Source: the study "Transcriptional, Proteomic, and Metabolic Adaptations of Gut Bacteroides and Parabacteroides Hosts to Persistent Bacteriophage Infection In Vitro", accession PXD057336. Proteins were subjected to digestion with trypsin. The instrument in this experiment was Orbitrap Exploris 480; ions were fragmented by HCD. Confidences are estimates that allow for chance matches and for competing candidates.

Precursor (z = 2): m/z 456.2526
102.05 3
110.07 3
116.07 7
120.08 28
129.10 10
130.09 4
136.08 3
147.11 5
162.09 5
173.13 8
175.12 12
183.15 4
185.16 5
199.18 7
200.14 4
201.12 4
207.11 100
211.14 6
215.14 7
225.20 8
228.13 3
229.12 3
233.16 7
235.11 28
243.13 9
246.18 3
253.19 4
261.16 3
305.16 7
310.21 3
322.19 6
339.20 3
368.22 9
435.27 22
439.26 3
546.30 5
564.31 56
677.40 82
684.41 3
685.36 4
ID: SFIEIFR
Certainty: 0.99
Other contenders: nothing close
Elemental formula: C44H66N10O11
Calculated mass: 910.4913 Da
Precursor mass error: -0.7 ppm
Explained intensity: 76%
Bond coverage: 5 of 6
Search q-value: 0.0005
Residues the ladder does not order: S1-F2
Identified fragments: 207.11 (a2), 677.40 (y5), 564.31 (y4), 235.11 (b2), 120.08 (imm F), 435.27 (y3), 175.12 (y1), 243.13 (int(IE)), 233.16 (int(FI-28)), 215.14 (int(IE-28)), 305.16 (y2-17), 322.19 (y2), 546.30 (y4-18), 102.05 (imm E), 339.20 (y5^2), 261.16 (int(FI))